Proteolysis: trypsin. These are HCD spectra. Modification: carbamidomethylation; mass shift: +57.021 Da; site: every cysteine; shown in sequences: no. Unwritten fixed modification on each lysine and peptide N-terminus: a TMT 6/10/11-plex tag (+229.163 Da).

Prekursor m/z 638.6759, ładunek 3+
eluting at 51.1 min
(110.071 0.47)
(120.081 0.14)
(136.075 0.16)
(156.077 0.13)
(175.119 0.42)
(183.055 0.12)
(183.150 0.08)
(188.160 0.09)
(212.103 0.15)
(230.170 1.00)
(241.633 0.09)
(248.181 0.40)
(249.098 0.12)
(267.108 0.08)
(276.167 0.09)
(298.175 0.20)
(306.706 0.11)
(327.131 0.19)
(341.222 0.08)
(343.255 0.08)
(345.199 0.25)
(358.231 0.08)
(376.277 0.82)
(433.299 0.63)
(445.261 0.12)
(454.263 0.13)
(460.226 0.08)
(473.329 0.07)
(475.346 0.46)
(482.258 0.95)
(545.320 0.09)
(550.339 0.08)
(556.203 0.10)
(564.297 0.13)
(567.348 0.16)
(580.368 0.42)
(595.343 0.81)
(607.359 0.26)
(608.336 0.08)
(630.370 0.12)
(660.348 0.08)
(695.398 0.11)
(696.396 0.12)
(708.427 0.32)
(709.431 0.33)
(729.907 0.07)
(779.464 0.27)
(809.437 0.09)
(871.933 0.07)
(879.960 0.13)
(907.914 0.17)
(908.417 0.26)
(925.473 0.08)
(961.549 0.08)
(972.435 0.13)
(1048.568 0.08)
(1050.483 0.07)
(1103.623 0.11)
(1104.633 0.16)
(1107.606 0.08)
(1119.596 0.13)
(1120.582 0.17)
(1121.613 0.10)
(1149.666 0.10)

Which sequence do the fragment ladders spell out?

The precursor at m/z 638.6759 with charge 3+ has a neutral mass of 1913.006 Da.

From the C-terminus, the y series, with water plus one proton (19.018) as its origin:
y1 376.277: +357.259 = K(+229.16)
y2 433.299: +57.022 = G
y3 580.368: +147.069 = F
y4 695.398: +115.030 = D
y5 809.437: +114.039 = N
What remains between the final y ion and the whole peptide (MH+)? 1104.58 = a gap, not read here

b-ion series, N-terminus onward, starting at 1.007 (a proton):
b1 345.199: +344.192 = D with the terminal +229.16
b2 482.258: +137.059 = H
b3 595.343: +113.085 = L/I
b4 708.427: +113.084 = L/I
b5 779.464: +71.037 = A

b 779.464 plus y 809.437 differs from the neutral mass plus two protons by 326.12 = possibly Y + Y

From these steps alone: DHLLA[326.12 Da]NDFGK. Mass does not tell L from I, so L stands for either.

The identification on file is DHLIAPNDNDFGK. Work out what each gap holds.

326.12: PND, 326.123 by calculation
Calculated mass 1913.005 Da; observed 1913.006 Da.

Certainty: near certain, 99%
Explained peaks: 376.277: y1; 433.299: y2; 580.368: y3; 695.398: y4; 809.437: y5; 660.348: y10++; 345.199: b1; 482.258: b2; 241.633: b2++; 595.343: b3; 298.175: b3++; 708.427: b4; 779.464: b5; 454.263: a2; 567.348: a3; 212.103: internal PN; 327.131: internal PND; 556.203: internal PNDND; 110.071: imm(H); 120.081: imm(F); 230.170: whole tag